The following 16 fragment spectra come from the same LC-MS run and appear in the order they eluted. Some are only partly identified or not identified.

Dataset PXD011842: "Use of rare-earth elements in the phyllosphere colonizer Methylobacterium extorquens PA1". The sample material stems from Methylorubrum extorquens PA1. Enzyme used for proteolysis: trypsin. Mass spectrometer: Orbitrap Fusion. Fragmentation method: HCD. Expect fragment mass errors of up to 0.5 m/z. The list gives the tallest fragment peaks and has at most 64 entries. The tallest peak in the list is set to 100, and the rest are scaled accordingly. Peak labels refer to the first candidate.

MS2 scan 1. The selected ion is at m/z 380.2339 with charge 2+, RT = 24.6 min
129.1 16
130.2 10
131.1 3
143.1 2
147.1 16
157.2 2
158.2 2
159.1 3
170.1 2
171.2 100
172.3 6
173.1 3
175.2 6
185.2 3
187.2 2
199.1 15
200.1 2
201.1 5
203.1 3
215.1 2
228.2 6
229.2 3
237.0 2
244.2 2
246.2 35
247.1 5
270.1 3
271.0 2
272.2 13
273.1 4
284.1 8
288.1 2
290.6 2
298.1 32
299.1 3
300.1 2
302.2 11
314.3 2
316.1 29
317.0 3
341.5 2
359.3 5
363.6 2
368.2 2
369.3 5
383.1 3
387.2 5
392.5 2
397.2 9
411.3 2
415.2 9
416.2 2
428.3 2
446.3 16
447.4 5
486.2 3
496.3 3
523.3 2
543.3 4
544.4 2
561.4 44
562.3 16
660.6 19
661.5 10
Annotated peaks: 147.1 y1, 246.2 y2, 359.3 y3, 446.3 y4, 561.4 y5, 660.6 y6, 199.1 b2, 129.1 y1-H2O, 228.2 y2-H2O, 543.3 y5-H2O, 272.2 y5-H2O^2, 496.3 b5-H2O, 171.2 a2, 447.4 y4+i, 562.3 y5+i, 661.5 y6+i
Hits:
1. VVDSIVK [high, 95%]

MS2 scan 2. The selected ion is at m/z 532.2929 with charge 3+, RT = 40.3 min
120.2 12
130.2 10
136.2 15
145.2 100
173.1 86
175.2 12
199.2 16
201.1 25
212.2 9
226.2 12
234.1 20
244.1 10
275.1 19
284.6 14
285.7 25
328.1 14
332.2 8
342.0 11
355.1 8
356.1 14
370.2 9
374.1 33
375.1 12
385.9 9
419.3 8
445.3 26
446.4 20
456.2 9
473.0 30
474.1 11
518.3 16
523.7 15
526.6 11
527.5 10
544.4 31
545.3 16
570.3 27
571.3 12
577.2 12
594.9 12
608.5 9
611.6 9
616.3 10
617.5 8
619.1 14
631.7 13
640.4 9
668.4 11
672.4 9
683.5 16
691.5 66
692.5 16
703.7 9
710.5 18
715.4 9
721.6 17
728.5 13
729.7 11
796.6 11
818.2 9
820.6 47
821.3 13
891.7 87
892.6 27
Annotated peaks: 175.2 y1, 145.2 y2^2, 473.0 y4, 728.5 y7, 683.5 b6, 796.6 b7, 244.1 a2, 285.7 b5^2 or y5^2, 570.3 y5 or b5, 474.1 y4+i
Hits:
1. DRQIGIIAGTPPSNR [low, 45%]
2. none of these [low, 55%]

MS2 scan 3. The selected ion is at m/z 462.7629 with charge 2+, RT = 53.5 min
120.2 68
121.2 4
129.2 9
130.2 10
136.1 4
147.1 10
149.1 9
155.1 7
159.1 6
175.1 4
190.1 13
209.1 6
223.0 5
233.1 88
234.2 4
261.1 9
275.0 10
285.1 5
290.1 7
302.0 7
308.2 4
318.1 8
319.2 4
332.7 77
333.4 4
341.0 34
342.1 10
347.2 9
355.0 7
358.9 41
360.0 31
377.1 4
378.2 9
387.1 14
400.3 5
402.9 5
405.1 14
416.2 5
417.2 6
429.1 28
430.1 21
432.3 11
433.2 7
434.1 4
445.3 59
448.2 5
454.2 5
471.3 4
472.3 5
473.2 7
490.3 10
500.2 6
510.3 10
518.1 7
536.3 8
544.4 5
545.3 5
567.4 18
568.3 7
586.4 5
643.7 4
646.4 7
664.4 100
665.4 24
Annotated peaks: 147.1 y1, 347.2 y3, 510.3 y4, 567.4 y5, 664.4 y6, 332.7 y6^2, 261.1 b2, 665.4 b6, 129.2 y1-H2O, 130.2 y1-NH3, 646.4 y6-H2O, 233.1 a2, 120.2 imm F, 136.1 imm Y, 568.3 y5+i
Hits:
1. LFPGYSLK [high, 90%]

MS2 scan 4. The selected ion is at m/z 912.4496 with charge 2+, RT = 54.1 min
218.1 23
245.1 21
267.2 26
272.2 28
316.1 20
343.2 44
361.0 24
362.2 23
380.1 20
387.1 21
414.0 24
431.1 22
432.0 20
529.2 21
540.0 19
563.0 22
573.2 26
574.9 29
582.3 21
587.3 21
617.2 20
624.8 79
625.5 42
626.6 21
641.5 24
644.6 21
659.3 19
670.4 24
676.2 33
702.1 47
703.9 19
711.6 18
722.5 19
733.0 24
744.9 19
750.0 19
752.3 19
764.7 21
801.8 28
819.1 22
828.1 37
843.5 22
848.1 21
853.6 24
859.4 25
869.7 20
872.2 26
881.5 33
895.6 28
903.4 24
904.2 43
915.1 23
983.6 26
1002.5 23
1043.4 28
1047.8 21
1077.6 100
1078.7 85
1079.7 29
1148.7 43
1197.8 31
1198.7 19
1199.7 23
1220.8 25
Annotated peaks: 272.2 y2, 670.4 y6, 1077.6 y11, 1148.7 y12, 574.9 y12^2, 245.1 b2, 316.1 b3, 676.2 b6, 587.3 b5-H2O, 903.4 precursor-H2O^2, 1078.7 y11+i
Hits:
1. LMAC(+57.02)EAAPGGPVNLGNPR [moderate, 65%]
2. none of these [very low, 35%]

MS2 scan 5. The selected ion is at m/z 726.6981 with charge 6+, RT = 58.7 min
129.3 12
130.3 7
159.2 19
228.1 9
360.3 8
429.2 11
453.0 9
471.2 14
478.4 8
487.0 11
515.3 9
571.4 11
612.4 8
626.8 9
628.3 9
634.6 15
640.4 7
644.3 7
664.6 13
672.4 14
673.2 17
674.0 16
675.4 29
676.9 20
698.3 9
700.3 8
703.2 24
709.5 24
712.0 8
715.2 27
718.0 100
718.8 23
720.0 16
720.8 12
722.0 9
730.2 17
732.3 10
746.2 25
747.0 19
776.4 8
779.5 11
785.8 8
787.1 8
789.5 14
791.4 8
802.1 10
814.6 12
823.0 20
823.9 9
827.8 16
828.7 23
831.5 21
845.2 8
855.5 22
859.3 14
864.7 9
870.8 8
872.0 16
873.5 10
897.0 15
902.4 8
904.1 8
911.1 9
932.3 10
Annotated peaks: -
Hits: unassigned

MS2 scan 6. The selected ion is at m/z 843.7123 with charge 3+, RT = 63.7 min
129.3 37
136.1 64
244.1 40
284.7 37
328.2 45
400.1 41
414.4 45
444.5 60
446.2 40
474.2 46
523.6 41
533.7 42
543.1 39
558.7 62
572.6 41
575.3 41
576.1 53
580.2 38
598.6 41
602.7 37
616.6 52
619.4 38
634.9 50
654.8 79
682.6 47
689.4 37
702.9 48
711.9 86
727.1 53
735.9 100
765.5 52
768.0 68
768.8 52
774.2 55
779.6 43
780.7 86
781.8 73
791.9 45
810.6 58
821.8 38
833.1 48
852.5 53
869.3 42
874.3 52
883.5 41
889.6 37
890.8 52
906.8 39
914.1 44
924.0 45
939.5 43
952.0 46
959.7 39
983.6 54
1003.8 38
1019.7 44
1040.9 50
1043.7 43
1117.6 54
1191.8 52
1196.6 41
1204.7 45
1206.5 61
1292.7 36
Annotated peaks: -
Hits: unknown

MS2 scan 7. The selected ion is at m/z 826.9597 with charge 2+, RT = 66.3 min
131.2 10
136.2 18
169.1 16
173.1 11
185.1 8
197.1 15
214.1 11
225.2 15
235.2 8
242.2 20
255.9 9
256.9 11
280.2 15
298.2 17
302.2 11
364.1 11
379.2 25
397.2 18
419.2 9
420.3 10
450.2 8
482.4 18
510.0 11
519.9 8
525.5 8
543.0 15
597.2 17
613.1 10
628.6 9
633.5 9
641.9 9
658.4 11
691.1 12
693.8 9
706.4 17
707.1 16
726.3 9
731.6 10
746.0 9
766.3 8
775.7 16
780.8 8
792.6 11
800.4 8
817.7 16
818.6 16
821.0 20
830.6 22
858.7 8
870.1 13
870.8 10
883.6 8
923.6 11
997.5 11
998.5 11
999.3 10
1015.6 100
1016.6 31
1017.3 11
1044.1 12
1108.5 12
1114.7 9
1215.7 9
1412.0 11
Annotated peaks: 1015.6 y10, 1114.7 y11, 1215.7 y12, 1412.0 y14, 706.4 y14^2, 242.2 b2, 225.2 b2-NH3, 420.3 b4-H2O, 214.1 a2, 136.2 imm Y, 1016.6 y10+i
Hits:
1. LQPVTVPAALYGGNPR [moderate, 75%]
2. none of these [very low, 25%]

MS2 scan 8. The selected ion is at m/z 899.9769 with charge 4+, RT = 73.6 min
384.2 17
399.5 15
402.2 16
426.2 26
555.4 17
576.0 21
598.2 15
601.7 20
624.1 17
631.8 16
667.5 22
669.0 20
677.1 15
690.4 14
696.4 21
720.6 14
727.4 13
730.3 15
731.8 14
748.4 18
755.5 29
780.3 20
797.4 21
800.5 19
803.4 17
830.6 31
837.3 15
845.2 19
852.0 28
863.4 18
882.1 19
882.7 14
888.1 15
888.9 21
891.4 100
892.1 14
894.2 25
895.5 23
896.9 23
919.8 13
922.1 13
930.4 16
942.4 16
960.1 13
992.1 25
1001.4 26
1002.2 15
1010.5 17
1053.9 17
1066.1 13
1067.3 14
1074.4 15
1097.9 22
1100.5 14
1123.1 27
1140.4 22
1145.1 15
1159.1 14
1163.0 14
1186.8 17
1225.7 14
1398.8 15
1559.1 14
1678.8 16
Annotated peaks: 667.5 y6, 895.5 y8, 576.0 y11^2, 669.0 y13^2, 1678.8 y16, 896.9 y17^2, 598.2 y17^3, 803.4 y24^3, 960.1 b19^2, 780.3 y7 or b16^2
Hits:
1. FLHSTGQAYKGGPASGVFLQITADPSADLPIPGRK [moderate, 70%]
2. none of these [very low, 30%]

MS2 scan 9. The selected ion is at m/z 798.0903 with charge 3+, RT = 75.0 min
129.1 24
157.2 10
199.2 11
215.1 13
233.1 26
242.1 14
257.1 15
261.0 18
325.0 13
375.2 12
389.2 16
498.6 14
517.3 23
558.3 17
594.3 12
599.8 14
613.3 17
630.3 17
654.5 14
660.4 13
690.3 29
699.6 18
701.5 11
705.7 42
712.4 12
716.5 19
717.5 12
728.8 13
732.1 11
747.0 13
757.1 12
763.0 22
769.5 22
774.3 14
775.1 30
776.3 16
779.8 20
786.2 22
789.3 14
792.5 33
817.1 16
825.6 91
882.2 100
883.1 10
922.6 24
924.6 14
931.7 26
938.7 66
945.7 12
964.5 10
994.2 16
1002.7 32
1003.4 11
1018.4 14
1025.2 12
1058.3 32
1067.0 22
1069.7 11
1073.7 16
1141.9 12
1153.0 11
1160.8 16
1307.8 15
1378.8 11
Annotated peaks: -
Hits: none found

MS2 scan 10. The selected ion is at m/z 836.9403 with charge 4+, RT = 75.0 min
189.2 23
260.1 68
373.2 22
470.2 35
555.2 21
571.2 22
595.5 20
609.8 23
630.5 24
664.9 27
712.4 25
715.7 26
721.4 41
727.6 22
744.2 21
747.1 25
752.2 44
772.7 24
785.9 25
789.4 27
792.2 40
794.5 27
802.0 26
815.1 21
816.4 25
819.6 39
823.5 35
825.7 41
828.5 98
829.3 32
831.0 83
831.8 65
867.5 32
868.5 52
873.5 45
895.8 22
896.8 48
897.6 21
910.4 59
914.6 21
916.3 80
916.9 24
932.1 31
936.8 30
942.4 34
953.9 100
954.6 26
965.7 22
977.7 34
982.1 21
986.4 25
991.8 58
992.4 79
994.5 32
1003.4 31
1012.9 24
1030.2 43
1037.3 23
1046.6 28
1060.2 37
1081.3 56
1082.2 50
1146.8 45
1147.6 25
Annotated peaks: -
Hits: unassigned

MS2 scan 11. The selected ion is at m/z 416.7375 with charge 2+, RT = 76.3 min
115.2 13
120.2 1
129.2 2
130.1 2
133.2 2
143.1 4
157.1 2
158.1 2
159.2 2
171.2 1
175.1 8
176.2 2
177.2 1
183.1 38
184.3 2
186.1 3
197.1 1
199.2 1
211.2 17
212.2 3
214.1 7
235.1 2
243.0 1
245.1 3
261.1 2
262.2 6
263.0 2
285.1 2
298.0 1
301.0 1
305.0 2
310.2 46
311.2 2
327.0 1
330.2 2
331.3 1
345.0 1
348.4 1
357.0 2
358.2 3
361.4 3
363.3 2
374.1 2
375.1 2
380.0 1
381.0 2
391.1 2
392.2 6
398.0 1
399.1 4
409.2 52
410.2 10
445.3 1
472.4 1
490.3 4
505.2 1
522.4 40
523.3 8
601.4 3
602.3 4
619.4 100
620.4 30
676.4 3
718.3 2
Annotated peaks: 175.1 y1, 619.4 y5, 310.2 y5^2, 214.1 b2, 601.4 y5-H2O, 602.3 y5-NH3, 186.1 a2, 620.4 y5+i
Hits:
1. NVSPLFR [moderate, 70%]
2. NVPSLFR [very low, 5%]
3. none of these [very low, 25%]
These differ by one swap of neighbours.

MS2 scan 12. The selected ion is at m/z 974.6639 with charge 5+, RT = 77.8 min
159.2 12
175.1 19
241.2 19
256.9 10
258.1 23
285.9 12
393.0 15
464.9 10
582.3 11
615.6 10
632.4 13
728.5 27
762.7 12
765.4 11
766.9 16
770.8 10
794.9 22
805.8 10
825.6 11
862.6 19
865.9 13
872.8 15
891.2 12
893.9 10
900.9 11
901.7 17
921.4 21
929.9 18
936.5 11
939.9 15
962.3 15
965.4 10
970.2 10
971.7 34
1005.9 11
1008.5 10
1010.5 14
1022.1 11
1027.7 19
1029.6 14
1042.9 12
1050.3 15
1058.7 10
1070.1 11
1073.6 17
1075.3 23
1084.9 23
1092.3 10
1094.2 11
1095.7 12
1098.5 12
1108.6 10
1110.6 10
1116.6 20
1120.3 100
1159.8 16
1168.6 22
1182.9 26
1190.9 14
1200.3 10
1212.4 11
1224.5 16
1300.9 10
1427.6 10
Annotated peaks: -
Hits: no reliable match

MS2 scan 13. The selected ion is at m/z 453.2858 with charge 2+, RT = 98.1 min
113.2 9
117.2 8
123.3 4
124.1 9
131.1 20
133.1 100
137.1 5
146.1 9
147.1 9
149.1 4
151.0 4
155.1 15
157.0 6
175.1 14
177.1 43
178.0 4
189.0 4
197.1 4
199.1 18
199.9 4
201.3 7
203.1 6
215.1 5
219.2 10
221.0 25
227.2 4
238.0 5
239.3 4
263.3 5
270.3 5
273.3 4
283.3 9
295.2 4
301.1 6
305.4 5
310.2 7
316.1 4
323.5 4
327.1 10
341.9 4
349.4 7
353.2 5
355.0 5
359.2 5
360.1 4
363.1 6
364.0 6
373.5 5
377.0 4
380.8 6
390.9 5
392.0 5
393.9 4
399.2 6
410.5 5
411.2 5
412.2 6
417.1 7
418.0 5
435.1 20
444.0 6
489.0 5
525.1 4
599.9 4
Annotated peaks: -
Hits: no confident match

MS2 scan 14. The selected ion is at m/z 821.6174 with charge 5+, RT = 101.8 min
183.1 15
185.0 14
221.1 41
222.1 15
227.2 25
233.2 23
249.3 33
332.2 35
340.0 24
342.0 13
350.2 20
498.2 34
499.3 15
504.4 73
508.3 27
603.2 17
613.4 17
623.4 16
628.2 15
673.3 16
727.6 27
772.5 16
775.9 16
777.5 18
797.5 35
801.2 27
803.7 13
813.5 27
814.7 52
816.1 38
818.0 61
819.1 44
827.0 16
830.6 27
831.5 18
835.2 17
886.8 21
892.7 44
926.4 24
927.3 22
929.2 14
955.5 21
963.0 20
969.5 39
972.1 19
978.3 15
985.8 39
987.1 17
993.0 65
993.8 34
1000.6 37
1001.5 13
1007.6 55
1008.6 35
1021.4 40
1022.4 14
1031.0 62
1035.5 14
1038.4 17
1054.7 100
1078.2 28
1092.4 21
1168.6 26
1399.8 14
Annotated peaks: 498.2 y3, 613.4 y4, 797.5 y6, 1007.6 y8, 504.4 y8^2, 1038.4 y18^2, 830.6 y22^3, 892.7 y23^3, 969.5 y25^3, 993.0 y26^3, 1031.0 y27^3, 1092.4 y29^3, 603.2 b5, 1399.8 b25^2, 813.5 b7-H2O, 233.2 a2, 926.4 y24^3 or b8-H2O, 499.3 y3+i, 1008.6 y8+i
Hits:
1. MEDNLDLIALAETWDNGKPIRETTAADIPLAIDHWR [high, 90%]

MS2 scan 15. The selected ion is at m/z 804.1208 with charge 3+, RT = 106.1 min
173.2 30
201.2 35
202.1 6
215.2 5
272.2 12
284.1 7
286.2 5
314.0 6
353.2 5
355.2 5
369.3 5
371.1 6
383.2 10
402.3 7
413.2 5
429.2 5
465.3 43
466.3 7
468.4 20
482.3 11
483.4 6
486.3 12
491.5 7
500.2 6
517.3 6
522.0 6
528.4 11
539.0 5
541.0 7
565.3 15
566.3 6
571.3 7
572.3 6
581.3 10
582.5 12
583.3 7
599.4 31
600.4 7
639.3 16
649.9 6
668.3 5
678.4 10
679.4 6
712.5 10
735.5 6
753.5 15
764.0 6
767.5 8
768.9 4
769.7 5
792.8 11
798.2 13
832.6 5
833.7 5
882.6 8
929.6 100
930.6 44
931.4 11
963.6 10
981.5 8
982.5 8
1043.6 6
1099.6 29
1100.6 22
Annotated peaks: -
Hits: not identified

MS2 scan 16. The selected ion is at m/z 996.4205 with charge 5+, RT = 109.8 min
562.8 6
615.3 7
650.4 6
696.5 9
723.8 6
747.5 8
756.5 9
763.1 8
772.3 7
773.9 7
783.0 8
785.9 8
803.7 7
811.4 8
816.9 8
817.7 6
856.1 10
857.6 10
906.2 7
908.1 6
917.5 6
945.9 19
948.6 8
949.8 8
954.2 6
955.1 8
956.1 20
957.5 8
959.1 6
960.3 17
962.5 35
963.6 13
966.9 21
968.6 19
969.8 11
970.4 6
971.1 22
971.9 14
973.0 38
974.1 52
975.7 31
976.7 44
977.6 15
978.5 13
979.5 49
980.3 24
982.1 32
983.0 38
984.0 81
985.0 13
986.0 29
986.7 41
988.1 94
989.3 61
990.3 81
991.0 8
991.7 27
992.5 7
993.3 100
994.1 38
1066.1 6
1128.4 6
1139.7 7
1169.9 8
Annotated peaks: -
Hits: no peptide assigned